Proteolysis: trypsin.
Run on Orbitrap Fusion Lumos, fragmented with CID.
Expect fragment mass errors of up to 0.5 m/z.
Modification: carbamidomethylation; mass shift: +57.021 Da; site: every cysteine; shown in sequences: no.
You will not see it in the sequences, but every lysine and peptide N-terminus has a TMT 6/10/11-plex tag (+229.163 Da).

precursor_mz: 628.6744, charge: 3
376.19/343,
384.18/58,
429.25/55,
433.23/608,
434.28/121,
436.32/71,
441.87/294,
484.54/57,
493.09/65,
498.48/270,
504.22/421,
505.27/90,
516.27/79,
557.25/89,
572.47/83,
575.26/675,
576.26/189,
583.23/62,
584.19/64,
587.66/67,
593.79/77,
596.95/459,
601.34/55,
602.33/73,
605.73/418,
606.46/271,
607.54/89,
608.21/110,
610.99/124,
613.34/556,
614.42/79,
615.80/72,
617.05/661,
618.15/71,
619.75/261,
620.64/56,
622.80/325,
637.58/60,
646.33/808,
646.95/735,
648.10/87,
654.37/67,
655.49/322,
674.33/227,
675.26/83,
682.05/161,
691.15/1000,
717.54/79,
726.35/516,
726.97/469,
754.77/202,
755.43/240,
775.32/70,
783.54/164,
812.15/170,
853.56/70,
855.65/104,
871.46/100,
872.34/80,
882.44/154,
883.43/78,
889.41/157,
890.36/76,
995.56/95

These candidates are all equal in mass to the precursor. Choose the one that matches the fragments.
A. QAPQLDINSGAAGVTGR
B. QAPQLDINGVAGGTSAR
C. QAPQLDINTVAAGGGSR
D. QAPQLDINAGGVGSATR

Candidate C, QAPQLDINTVAAGGGSR. In terms of matched b and y ions, the counts are 7 for A, 9 for B, 12 for C and 9 for D.

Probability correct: 0.99
Fragment annotation:
y4	376.19
y5	433.23
y6	504.22
y7	575.26
y8	674.33
y9	775.32
y10	889.41
y13++	615.80
b2	429.25
b4	654.37
b6	882.44
b6++	441.87
b7	995.56
b9++	605.73
b10++	655.49
b11++	691.15
b12++	726.35
b14++	783.54
b15++	812.15
b16++	855.65
y7-H2O	557.25
y10-H2O	871.46
b9-H2O++	596.95
b10-H2O++	646.33
b11-H2O++	682.05
precursor-H2O+++	622.80
y5 iso1	434.28
y6 iso1	505.27
y7 iso1	576.26
y8 iso1	675.26
b6 iso1	883.43
y10 iso1	890.36